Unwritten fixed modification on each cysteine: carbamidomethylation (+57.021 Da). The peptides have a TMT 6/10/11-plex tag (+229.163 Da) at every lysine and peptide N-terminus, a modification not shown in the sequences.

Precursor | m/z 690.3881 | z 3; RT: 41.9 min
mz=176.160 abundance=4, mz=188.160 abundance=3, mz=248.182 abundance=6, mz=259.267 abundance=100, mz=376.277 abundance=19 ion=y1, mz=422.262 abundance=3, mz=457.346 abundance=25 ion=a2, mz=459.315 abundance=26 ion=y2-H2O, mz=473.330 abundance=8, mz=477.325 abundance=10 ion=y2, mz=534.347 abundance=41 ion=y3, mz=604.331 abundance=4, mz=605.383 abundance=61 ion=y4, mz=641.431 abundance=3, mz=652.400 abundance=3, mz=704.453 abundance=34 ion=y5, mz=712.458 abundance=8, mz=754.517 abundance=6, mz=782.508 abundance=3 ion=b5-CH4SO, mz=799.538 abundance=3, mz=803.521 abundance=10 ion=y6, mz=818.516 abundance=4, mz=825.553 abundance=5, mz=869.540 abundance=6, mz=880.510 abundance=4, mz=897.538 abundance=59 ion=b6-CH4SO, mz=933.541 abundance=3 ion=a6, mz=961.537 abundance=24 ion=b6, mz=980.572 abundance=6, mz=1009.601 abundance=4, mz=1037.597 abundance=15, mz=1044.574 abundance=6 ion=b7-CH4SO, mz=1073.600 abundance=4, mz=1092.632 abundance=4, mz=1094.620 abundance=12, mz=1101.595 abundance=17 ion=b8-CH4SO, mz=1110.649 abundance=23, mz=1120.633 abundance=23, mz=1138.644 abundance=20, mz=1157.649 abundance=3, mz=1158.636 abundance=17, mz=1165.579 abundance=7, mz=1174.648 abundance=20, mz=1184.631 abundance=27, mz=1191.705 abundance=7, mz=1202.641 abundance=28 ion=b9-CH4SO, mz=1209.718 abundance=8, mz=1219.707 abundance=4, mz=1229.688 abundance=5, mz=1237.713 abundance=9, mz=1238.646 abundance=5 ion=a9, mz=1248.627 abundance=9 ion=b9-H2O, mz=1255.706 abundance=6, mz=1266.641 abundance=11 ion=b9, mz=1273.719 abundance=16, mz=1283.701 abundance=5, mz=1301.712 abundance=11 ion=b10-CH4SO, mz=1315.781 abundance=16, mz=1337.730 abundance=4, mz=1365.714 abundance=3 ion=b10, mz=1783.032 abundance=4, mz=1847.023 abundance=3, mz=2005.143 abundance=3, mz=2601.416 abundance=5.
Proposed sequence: RVM[+15.9949]TLDM[+15.9949]GTVVAGTK
Reliability: 0.99
Also possible: none
Modifications: oxidation on M3 and oxidation on M7 | Precursor mass error: -0.1 ppm | Intensity explained: 48% | Bond coverage: 7 of 14 | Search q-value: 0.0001 | Protein match: Negative regulator of genetic competence ClpC/MecB (clpC, P37571) | Location: 238-252

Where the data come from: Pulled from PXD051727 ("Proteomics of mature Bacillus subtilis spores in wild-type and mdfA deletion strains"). Sample: Bacillus subtilis PY79. The sample: strain: PY79; material: mature spores; extract: high pH reversed-phase peptide fraction; fraction: 5. The proteins had been digested by trypsin. Instrument = Orbitrap Fusion.